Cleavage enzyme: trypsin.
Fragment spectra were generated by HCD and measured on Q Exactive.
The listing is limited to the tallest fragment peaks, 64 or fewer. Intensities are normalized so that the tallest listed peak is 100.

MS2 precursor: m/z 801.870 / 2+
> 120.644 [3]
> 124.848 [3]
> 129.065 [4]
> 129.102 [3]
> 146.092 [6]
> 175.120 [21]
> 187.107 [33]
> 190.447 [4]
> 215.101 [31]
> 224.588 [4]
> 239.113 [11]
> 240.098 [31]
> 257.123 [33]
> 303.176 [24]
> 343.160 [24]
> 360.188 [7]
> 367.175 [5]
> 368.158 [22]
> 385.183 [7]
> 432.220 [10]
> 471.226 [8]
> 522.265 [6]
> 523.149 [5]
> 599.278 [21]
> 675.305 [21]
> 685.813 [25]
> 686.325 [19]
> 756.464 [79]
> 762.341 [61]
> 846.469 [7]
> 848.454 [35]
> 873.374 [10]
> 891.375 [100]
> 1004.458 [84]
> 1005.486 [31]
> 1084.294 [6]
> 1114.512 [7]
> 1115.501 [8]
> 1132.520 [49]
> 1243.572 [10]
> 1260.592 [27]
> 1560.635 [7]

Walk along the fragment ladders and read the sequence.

A neutral mass of 1601.725 Da follows from the precursor at m/z 801.870 with charge 2+.

Series: y; read from: C-terminus; start: water plus a proton (19.018):
y1 175.120: +156.102 = R
y2 303.176: +128.056 = Q
y3 432.220: +129.044 = E
y5 675.305: +243.085 = possibly D + Q, or E + N, or G + W (order not shown)
y6 762.341: +87.036 = S
y7 891.375: +129.034 = E
y8 1004.458: +113.083 = L/I
y9 1132.520: +128.062 = Q
y10 1260.592: +128.072 = Q
From the end of the y ladder to the whole peptide (MH+): 342.14 = unidentified residues

b series, N-terminal end first, starting from the mass of a proton (1.007):
b2 215.101: +214.094 = possibly D + V (order not shown)
b3 343.160: +128.059 = Q
b4 471.226: +128.066 = Q
b5 599.278: +128.052 = Q

These singly charged ions give only part of the sequence: [214.094]QQQLES[243.085]EQR. Leu and Ile weigh the same, so both are written L.

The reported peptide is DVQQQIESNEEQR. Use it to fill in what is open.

214.094 Da is DV, whose residues add up to 214.095.
243.085 Da is NE, whose residues add up to 243.086.
The whole peptide comes to 1601.728 Da, against 1601.725 measured.

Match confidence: 99%
Fragment assignments: 175.12 -> y(1), 187.11 -> a(2), 215.10 -> b(2), 257.12 -> int QQ, 303.18 -> y(2), 343.16 -> b(3), 385.18 -> int QQQ, 432.22 -> y(3), 471.23 -> b(4), 599.28 -> b(5), 675.31 -> y(5), 685.81 -> y(11)-H2O++, 762.34 -> y(6), 873.37 -> y(7)-H2O, 891.38 -> y(7), 1004.46 -> y(8), 1114.51 -> y(9)-H2O, 1115.50 -> y(9)-NH3, 1132.52 -> y(9), 1243.57 -> y(10)-NH3, 1260.59 -> y(10)